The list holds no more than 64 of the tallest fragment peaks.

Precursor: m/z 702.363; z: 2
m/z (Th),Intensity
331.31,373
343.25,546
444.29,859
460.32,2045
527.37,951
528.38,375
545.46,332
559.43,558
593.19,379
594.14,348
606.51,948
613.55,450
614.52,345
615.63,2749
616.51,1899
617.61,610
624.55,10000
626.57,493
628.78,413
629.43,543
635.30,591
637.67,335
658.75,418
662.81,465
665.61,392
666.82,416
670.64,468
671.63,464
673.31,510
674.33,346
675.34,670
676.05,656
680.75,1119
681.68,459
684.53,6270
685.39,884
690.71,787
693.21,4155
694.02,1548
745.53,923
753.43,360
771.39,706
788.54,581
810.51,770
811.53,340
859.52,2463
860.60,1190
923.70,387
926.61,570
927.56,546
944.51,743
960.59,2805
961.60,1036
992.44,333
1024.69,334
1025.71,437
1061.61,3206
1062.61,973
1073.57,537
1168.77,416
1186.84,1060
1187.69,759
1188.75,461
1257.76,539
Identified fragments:
mz,ion
624.55,y(11)^2
693.21,precursor-H2O^2
1061.61,y(10)
960.59,y(9)
859.52,y(8)
460.32,y(4)
860.60,y(8) 13C
961.60,y(9) 13C
1062.61,y(10) 13C
527.37,b(5)-H2O
745.53,y(7)
444.29,b(4)
944.51,b(9)
771.39,b(7)-NH3
788.54,b(7)
559.43,y(5)
343.25,b(3)
1257.76,b(12)
1073.57,b(10)
528.38,b(5)-H2O 13C
331.31,y(3)
545.46,b(5)
Matches: {"GVWTTNEGVEIAK": 0.99}
Formula: C62H98N16O21
Backbone bonds with an ion: 10 of 12
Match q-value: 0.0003
Order taken from the database: G1-V2, I11-A12

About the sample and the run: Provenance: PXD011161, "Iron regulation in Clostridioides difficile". The sample was sourced from Clostridioides difficile 050-P50-2011. Experimental condition: material: cells (cytoplasmic proteome); genotype: wild type; treatment: high iron; dose: 15 µM iron; time: exponential growth phase; medium: Clostridium difficile minimal medium (CDMM). Digestion of the proteins employed trypsin. Measured on LTQ Orbitrap Elite (CID). MS2 resolution: low (0.5 m/z tolerance).